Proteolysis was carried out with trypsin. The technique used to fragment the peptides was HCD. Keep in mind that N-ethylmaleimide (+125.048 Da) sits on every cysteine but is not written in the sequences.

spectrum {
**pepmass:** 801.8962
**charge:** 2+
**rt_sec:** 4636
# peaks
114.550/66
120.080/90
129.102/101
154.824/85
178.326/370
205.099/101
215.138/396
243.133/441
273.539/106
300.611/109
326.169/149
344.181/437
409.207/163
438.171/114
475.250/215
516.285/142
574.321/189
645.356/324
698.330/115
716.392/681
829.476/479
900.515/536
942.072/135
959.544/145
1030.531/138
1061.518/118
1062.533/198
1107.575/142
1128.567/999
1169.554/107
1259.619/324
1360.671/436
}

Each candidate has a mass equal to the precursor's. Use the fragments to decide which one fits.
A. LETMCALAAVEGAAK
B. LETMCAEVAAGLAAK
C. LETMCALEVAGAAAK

A - LETMCALAAVEGAAK. For the b and y ions, the match counts are 11 for A, 7 for B and 8 for C.

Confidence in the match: 0.99
Ions assigned:
475.250  y5
574.321  y6
645.356  y7
716.392  y8
829.476  y9
900.515  y10
1128.567  y11
1259.619  y12
1360.671  y13
243.133  b2
344.181  b3
129.102  y1-18
326.169  b3-18
215.138  a2